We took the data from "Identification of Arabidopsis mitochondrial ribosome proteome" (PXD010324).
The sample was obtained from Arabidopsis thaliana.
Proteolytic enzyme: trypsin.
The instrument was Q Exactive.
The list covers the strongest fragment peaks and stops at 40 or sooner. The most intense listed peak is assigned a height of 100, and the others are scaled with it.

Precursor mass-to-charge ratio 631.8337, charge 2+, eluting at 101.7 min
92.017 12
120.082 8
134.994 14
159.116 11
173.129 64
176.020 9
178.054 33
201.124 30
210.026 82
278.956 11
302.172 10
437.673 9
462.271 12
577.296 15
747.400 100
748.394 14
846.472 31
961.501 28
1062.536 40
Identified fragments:
462.271  y4
577.296  y5 +D
747.400  y7 +GL
846.472  y8 +V
961.501  y9 +D
1062.536  y10 +T
201.124  b2 +SL
302.172  b3 +T
173.129  a2
Leading candidate: SLTDVGLDLSSR
Probability: 0.99
PTMs: none
Molecular formula: C52H91N15O21
Precursor error: +1.1 ppm
Share of listed intensity explained: 62%
Bonds covered: 6 of 11
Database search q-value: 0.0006